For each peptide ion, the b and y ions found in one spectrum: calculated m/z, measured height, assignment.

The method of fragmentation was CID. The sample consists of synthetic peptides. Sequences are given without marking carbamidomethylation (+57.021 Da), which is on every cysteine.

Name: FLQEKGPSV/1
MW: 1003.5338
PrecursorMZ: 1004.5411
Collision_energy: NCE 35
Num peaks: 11
359.193 3 y4
389.218 22 b3
487.287 34 y5
518.261 60 b4
616.330 19 y6
646.356 52 b5
703.377 100 b6
744.389 9 y7
800.430 4 b7
857.473 3 y8
887.462 27 b8

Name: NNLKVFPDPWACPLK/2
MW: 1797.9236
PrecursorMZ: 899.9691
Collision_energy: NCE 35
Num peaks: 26
342.177 14 b3
357.250 4 y3
436.228 2 y7++
470.272 4 b4
517.280 4 y4
542.268 1 y9++
569.341 29 b5
588.317 4 y5
716.409 25 b6
721.848 3 b12++
729.384 15 y12++
785.926 10 y13++
813.462 1 b7
826.916 3 b14++
842.948 7 y14++
871.449 100 y7
928.489 47 b8
986.476 4 y8
1083.529 55 y9
1211.621 1 b10
1230.598 62 y10
1282.658 3 b11
1329.666 33 y11
1442.688 6 b12
1457.761 7 y12
1652.825 2 b14

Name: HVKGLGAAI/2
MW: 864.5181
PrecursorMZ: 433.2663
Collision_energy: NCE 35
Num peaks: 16
132.102 5 y1
203.139 15 y2
237.135 27 b2
268.171 2 b5++
331.198 2 y4
332.200 16 b7++
365.230 2 b3
367.719 100 b8++
422.251 4 b4
501.303 2 y6
535.335 7 b5
592.357 4 b6
629.398 45 y7
663.394 26 b7
728.466 20 y8
734.431 16 b8

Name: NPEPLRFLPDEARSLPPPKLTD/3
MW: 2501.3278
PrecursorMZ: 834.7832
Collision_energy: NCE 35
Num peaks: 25
427.730 4 b7++
484.272 3 b8++
573.324 3 y5
597.846 5 y11++
654.833 2 b11++
662.367 7 y12++
670.377 7 y6
690.351 1 b12++
707.383 6 b6
719.880 2 y13++
767.430 22 y7
768.407 24 y14++
811.918 10 b14++
854.452 39 b7
868.460 100 b15++
916.986 27 b16++
965.513 11 b17++
967.546 13 y9
976.534 2 y17++
1014.039 1 b18++
1078.087 34 b19++
1134.629 3 b20++
1179.616 10 b10
1308.658 5 b11
1535.806 2 y14

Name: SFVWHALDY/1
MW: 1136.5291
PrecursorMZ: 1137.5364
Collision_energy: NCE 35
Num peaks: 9
334.176 1 b3
520.255 3 b4
618.288 22 y5
657.314 29 b5
728.352 75 b6
804.367 19 y6
841.436 62 b7
903.436 7 y7
956.462 100 b8

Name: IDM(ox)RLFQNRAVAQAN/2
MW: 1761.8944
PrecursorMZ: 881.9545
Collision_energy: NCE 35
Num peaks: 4
767.899 100 y13++
815.928 7 b14++
825.412 7 y14++
843.443 2 y8

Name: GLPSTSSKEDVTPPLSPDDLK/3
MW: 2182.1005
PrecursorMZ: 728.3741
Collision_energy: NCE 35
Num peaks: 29
260.197 4 y2
442.740 3 y8++
491.266 100 y9++
541.790 8 y10++
543.277 2 b6
551.275 6 b11++
587.304 5 y5
601.799 27 b12++
630.309 1 b7
650.325 4 b13++
674.336 4 y6
698.851 3 b14++
713.359 4 y13++
755.393 2 b15++
787.420 1 y7
798.909 3 b16++
820.923 2 y15++
864.439 3 y16++
884.472 10 y8
904.949 1 b18++
914.962 2 y17++
958.478 2 y18++
962.463 1 b19++
981.525 29 y9
1002.474 1 b10
1007.005 7 y19++
1082.573 3 y10
1101.542 6 b11
1202.590 30 b12

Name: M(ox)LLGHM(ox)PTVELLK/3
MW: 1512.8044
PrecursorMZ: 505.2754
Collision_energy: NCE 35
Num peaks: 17
261.127 20 b2
284.649 2 b5++
358.167 20 b6++
373.281 2 y3
374.211 24 b3
400.250 12 y7++
457.217 5 b8++
473.768 15 y8++
542.297 15 y9++
568.291 5 b5
570.808 88 y10++
601.392 10 y5
627.815 100 b11++
683.892 20 y12++
715.327 5 b6
799.492 27 y7
946.528 2 y8

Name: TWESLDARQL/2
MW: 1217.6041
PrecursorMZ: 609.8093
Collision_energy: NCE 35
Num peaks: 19
260.160 25 y2
288.134 48 b2
416.262 20 y3
417.177 21 b3
466.246 2 y8++
480.233 3 b8++
487.299 33 y4
504.209 12 b4
544.262 85 b9++
559.285 10 y9++
602.326 36 y5
617.293 4 b5
715.410 26 y6
732.320 15 b6
802.442 61 y7
803.357 28 b7
931.484 100 y8
959.458 30 b8
1087.517 6 b9

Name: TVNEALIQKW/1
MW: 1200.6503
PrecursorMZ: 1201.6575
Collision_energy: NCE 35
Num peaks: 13
444.209 33 b4
461.251 19 y3
515.246 11 b5
574.335 44 y4
628.330 97 b6
687.419 50 y5
741.414 100 b7
758.456 47 y6
869.473 72 b8
887.499 17 y7
997.568 25 b9
1001.541 61 y8
1100.610 6 y9

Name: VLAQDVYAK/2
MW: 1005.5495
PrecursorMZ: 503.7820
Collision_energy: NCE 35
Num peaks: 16
213.160 37 b2
218.150 2 y2
284.197 7 b3
381.213 8 y3
397.706 11 y7++
412.255 3 b4
454.248 11 y8++
480.282 5 y4
527.282 3 b5
595.309 13 y5
626.351 3 b6
723.367 22 y6
789.414 2 b7
794.404 100 y7
860.451 3 b8
907.488 8 y8

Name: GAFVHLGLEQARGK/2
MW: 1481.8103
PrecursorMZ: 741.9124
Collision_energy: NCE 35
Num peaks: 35
276.134 7 b3
341.687 3 b7++
360.235 4 y3
375.203 4 b4
398.229 3 b8++
401.233 2 y7++
429.743 2 y8++
431.272 10 y4
462.751 2 b9++
486.285 3 y9++
512.262 25 b5
526.780 6 b10++
554.815 30 y10++
559.331 16 y5
562.298 3 b11++
604.349 21 y11++
625.346 62 b6
640.349 18 b12++
668.860 29 b13++
677.883 66 y12++
682.367 11 b7
688.374 28 y6
713.402 17 y13++
795.451 12 b8
801.458 13 y7
858.479 100 y8
924.494 12 b9
971.563 52 y9
1052.552 13 b10
1108.622 38 y10
1123.589 5 b11
1207.691 5 y11
1279.691 4 b12
1336.712 6 b13
1354.759 4 y12

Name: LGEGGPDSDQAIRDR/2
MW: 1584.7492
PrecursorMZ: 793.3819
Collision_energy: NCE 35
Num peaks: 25
290.146 5 y2
300.155 2 b3
357.177 2 b4
414.198 4 b5
480.746 58 y8++
511.251 4 b6
538.260 1 y9++
586.786 6 y10++
615.297 8 y11++
626.278 32 b7
630.368 2 y5
643.808 100 y12++
706.326 4 b14++
708.329 10 y13++
713.310 2 b8
736.840 6 y14++
758.427 56 y6
828.337 39 b9
873.454 2 y7
956.396 2 b10
960.486 49 y8
1027.433 2 b11
1140.517 2 b12
1296.618 6 b13
1411.645 52 b14

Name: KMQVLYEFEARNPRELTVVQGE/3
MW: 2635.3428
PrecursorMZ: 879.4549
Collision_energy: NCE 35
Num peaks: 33
333.140 2 y3
388.201 1 b3
432.209 1 y4
487.270 2 b4
600.354 2 b5
698.358 2 b11++
699.378 2 y12++
734.897 37 y13++
745.409 1 y7
755.380 5 b12++
763.417 5 b6
799.418 4 y14++
803.906 2 b13++
872.952 2 y15++
892.460 3 b7
937.474 8 y16++
946.478 4 b15++
1003.020 3 b16++
1019.005 17 y17++
1039.528 3 b8
1053.544 4 b17++
1075.547 40 y18++
1103.078 23 b18++
1125.082 35 y19++
1127.605 4 y10
1152.612 63 b19++
1168.571 8 b9
1189.111 68 y20++
1216.641 31 b20++
1239.608 1 b10
1241.648 2 y11
1245.152 4 b21++
1254.631 100 y21++